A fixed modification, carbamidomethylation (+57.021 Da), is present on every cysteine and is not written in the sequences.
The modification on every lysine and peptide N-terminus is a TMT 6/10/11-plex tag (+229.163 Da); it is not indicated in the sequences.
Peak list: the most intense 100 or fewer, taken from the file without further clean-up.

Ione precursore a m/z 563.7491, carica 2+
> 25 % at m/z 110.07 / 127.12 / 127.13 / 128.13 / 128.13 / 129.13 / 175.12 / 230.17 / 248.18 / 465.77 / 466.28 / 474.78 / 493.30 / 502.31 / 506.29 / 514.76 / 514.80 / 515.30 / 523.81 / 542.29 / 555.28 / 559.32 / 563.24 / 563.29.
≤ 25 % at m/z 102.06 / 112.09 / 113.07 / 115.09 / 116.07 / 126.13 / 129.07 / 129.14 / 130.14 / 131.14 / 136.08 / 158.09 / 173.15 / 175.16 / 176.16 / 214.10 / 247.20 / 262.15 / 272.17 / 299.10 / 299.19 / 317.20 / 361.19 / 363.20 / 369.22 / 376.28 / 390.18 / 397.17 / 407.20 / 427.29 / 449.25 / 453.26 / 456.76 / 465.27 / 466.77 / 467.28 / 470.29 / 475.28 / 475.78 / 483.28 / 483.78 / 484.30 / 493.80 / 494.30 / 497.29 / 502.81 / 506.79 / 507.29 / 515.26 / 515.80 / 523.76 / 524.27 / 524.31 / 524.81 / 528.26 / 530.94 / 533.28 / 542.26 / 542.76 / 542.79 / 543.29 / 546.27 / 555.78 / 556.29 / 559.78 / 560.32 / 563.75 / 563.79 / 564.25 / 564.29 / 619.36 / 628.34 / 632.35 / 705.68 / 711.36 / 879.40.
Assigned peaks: 175.12 [y(1)], 272.17 [y(2)], 369.22 [y(3)], 466.28 [y(4)], 397.17 [b(1)], 158.09 [y(1)-NH3], 449.25 [y(4)-NH3], 632.35 [y(6)-H3PO4], 514.76 [parent-H3PO4++], 563.75 [parent++], 112.09 [immonium R-NH3], 230.17 [cleaved tag], 126.13 [tag reporter], 127.12 [tag reporter], 127.13 [tag reporter], 128.13 [tag reporter], 128.13 [tag reporter], 129.13 [tag reporter], 129.14 [tag reporter], 130.14 [tag reporter], 131.14 [tag reporter], 467.28 [y(4) 13C], 515.26 [parent-H3PO4++ 13C], 564.25 [parent++ 13C]
What it could be:
#1 S[Phospho]PS[Phospho]PPPR, 99%
Elemental formula: C40[13C]4H74N11[15N]O18P2
Monoisotopic mass: 1125.4824 Da
Error: +1.1 ppm
Matched intensity: 33%
Backbone bonds with an ion: 5 of 6
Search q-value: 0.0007
Stretches of unproven order: P2-S3

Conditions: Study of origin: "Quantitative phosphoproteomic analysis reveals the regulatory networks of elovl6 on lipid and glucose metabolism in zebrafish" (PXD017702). This sample is of Danio rerio origin. Liver lysis in 8 M urea, trypsin digestion, TMT labelling and pooling, high-pH reverse-phase fractionation into 6 fractions, IMAC phosphopeptide enrichment; nanoLC (EASY-nLC 1000) Q Exactive Plus DDA, HCD. Experimental condition: material: liver; extract: IMAC phosphopeptide enrichment; tmt mix: wild type and elovl6 knockout livers. Digested with trypsin. Instrument and fragmentation method: Q Exactive Plus, HCD.